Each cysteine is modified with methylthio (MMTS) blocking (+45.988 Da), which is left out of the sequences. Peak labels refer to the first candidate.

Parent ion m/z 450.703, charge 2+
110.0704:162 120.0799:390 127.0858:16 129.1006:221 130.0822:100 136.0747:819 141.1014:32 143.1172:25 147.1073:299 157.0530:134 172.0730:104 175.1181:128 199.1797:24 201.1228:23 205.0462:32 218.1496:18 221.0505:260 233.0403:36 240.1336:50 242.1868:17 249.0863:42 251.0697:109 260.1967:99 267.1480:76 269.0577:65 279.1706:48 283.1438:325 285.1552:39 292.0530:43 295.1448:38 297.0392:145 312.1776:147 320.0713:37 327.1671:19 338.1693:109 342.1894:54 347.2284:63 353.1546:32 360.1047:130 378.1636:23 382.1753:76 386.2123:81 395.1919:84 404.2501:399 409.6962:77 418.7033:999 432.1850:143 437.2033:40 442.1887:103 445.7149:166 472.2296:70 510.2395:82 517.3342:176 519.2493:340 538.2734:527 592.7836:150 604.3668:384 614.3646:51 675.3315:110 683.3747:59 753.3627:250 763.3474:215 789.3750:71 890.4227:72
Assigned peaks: y2 at 260.1967, y3 at 347.2284, y4 at 404.2501, y5 at 517.3342, y6 at 604.3668, y7 at 753.3627, b2 at 297.0392, y1-18 at 129.1006, y2-18 at 242.1868, b2-64 at 233.0403, b3-64 at 320.0713, precursor-64^2 at 418.7033, precursor-17^2 at 442.1887
Potential peptides:
- M(+15.99)CSIGSLK - very high, 99%
Molecular formula: C35H65N9O12S3 | Intensity explained: 32% | Cleavages seen: 6 of 7 | Stretches of unproven order: L7-K8

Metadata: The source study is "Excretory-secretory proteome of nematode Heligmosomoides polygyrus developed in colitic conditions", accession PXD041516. Sample source (organism): Heligmosomoides polygyrus bakeri. Sample details: material: excretory-secretory products; time: L4 stage (6 days post infection). The peptides come from proteins digested with trypsin. The spectra were recorded on LTQ Orbitrap Elite.